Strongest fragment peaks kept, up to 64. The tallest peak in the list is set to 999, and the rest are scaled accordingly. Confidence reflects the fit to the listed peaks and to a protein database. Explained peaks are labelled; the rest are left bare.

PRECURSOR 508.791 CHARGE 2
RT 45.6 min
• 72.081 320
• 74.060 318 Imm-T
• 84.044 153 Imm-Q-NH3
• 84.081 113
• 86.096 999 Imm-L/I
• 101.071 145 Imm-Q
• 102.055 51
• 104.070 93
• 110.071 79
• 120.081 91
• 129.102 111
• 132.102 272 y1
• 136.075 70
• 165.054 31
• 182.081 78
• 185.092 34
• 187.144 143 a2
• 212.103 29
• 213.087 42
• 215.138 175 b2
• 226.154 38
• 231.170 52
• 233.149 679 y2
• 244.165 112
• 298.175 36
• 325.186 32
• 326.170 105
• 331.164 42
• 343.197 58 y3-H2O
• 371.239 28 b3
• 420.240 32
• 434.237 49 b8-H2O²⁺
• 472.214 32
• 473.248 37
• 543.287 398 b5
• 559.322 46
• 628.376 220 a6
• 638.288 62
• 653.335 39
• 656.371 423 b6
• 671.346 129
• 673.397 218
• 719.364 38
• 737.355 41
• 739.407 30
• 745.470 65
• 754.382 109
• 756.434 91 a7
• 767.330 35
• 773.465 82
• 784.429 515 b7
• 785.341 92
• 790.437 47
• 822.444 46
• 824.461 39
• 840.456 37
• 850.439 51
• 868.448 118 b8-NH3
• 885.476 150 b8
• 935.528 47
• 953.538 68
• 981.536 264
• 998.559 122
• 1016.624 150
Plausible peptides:
* ITRGDIQTL: near certain
Mods: none
Protein's organism: Homo sapiens
Measured neutral mass: 1015.567 Da

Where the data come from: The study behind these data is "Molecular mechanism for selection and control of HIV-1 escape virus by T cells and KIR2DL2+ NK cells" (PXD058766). The study covers Homo sapiens and Human immunodeficiency virus 1. Conditions of this sample: strain: CD4.221-C*12:02; material: B lymphoblastoid cells; treatment: HIV-1 NL4-3 infection; genotype: virus wild type; time: 3 days post infection; extract: HLA class I peptides (W6/32 immunoprecipitation); fraction: odd fraction pool. Enzyme field: none; sample not digested. Spectrometer: Q Exactive HF.